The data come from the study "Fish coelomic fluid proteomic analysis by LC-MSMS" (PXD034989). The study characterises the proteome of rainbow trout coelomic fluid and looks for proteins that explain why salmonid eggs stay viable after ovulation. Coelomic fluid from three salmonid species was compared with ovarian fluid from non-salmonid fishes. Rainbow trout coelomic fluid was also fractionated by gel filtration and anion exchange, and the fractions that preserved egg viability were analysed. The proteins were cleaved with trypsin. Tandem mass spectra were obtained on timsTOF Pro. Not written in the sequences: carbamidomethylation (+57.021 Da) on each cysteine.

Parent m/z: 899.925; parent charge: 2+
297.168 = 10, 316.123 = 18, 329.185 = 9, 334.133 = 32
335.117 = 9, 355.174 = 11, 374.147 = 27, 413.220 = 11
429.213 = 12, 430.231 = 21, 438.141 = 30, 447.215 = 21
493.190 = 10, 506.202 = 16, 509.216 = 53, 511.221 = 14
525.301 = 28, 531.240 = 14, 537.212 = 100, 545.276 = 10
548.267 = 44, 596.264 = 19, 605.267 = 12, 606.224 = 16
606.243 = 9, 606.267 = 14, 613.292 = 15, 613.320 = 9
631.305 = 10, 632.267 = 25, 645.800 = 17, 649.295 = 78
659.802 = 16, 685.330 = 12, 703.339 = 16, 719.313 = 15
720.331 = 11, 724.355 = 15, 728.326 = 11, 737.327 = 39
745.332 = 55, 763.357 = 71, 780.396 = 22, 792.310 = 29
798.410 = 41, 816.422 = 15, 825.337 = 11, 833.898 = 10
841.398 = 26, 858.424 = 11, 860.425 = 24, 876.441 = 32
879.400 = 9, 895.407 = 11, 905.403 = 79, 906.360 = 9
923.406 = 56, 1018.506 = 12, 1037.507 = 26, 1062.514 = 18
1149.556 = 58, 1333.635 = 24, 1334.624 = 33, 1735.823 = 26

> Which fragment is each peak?
334.133 -> y3+ | 447.215 -> y4+ | 548.267 -> y5+ | 763.357 -> y7+ | 876.441 -> y8+ | 1062.514 -> y9+ | 1149.556 -> y10+ | 374.147 -> b3+ | 537.212 -> b4+ | 737.327 -> b6+ | 923.406 -> b7+ | 316.123 -> y3-H2O+ | 429.213 -> y4-H2O+ | 531.240 -> y5-NH3+ | 631.305 -> y6-H2O+ | 858.424 -> y8-H2O+ | 719.313 -> b6-H2O+ | 905.403 -> b7-H2O+ | 1334.624 -> b11-H2O+ | 509.216 -> a4+ | 895.407 -> a7+ | 430.231 -> INTT internal | 438.141 -> CNY internal

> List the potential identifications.
VCNYISWINTTINSN, probability 99%

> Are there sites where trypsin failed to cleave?
The peptide contains none.

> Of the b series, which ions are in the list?
b3, b4, b6 and b7.

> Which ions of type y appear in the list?
y3, y4, y5, y7, y8, y9 and y10.